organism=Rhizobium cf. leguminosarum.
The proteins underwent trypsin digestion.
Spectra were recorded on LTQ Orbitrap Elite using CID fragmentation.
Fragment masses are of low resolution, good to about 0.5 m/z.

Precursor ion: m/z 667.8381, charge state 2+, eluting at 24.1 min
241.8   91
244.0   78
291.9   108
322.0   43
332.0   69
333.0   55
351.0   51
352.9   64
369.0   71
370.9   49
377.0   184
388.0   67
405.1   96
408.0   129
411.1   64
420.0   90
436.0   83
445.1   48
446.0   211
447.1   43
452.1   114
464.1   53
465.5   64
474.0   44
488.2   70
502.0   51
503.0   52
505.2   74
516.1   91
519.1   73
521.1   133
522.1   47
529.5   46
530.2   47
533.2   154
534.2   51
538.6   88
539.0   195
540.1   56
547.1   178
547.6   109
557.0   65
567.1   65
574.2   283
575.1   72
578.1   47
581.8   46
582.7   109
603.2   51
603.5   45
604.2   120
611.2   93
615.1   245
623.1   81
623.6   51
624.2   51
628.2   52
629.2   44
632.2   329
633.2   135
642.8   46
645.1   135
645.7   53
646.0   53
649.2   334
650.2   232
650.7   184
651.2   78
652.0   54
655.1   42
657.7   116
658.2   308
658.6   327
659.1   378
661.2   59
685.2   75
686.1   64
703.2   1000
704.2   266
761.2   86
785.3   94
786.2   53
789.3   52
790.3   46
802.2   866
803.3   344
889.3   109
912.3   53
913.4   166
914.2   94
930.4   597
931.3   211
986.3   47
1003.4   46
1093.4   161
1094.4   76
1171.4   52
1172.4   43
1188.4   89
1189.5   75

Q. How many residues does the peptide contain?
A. Residues: 12.

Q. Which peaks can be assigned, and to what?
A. y3 +GQK at 332.0, y4 +N at 446.0, y5 +Q at 574.2, y6 +E at 703.2, y7 +V at 802.2, y8 +Q at 930.4, y9 +Y at 1093.4, y9 2+ at 547.1, y10 2+ +A at 582.7, y11 2+ +G at 611.2, b4 at 405.1, b5 +Q at 533.2, b6 +V at 632.2, b7 +E at 761.2, b8 +Q at 889.3, b9 +N at 1003.4, b11 +GQ at 1188.4, y6-H2O at 685.2, y7-NH3 at 785.3, y8-H2O at 912.3, y8-NH3 at 913.4, b5-NH3 at 516.1, b9-NH3 at 986.3, b11-NH3 at 1171.4, a4 at 377.0, a5 at 505.2, a6 at 604.2, precursor-H2O 2+ at 659.1, y4 M+1 at 447.1, b5 M+1 at 534.2, y5 M+1 at 575.1, b6 M+1 at 633.2, y6 M+1 at 704.2, y7-NH3 M+1 at 786.2, y7 M+1 at 803.3, y8-NH3 M+1 at 914.2, y8 M+1 at 931.3, y9 M+1 at 1094.4, b11-NH3 M+1 at 1172.4, b11 M+1 at 1189.5

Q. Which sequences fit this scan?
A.
1. IGAYQVEQNGQK (confidence 99%)

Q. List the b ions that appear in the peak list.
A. b4, b5, b6, b7, b8, b9 and b11.

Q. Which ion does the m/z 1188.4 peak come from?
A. You are looking at b11 at m/z 1188.4, which corresponds to the first 11 residues (IGAYQVEQNGQ), charge 1+.